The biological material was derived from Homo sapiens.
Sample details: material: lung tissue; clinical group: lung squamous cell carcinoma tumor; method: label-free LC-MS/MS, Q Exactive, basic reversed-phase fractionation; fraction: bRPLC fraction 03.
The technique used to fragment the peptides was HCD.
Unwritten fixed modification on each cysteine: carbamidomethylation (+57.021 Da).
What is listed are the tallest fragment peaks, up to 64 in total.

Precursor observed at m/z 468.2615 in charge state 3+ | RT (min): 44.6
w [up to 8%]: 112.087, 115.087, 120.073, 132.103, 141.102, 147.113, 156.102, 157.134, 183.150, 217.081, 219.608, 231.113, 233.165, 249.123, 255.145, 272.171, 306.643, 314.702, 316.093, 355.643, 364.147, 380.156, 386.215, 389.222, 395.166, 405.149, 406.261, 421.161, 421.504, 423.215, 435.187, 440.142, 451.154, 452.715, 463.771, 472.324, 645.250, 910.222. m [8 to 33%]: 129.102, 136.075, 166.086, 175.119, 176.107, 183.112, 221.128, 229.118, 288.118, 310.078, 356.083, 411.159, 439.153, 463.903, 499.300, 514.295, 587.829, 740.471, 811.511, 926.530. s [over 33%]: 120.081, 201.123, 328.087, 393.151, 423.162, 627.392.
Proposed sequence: DLFTDAIKLNPR
Probability correct: 99%
Runners-up: n/a
Theoretical neutral mass: 1401.7616 Da | Intensity explained: 50% | Bonds covered: 10 of 11 | Measured neutral mass: 1401.763 Da | Order not shown by the fragments: D1-L2
Ion assignments:
- y(1), 175.119
- y(2), 272.171
- y(3), 386.215
- y(4), 499.300
- y(5), 627.392
- y(6), 740.471
- y(7), 811.511
- y(7)^2, 406.261
- y(8), 926.530
- y(8)^2, 463.771
- y(9)^2, 514.295
- y(10)^2, 587.829
- b(2), 229.118
- y(2)-17, 255.145
- a(2), 201.123
- internal TD, 217.081
- internal FT-28, 221.128
- internal FT-18, 231.113
- internal FT, 249.123
- internal TDA, 288.118
- internal FTD, 364.147
- internal FTDA, 435.187
- immonium R-17, 112.087
- immonium F, 120.081